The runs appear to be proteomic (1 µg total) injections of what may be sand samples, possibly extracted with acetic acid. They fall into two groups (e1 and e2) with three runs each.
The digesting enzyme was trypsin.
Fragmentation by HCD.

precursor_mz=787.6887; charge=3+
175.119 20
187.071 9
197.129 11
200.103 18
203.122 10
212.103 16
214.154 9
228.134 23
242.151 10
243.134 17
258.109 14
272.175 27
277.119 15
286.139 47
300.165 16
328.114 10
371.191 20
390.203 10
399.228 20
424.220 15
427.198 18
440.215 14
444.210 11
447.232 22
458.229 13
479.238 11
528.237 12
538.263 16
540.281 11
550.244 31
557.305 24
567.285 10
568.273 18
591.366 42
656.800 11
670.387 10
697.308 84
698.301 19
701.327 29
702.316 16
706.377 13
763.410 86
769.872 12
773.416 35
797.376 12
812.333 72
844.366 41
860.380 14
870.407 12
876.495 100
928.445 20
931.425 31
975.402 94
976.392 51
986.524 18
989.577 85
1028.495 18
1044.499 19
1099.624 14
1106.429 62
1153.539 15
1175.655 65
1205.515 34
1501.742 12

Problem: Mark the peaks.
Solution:
175.12,y1
371.19,internal QEL
390.20,y3
444.21,internal ESVQ
447.23,y4
550.24,y5
697.31,y6
698.30,b7-NH3
812.33,y7
844.37,b8
928.45,y16-H2O²⁺
975.40,y8
1028.50,b10
1106.43,y9
1205.52,y10

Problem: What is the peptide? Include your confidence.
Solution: AAEESVQELAQVMYDFCGQSR [confident]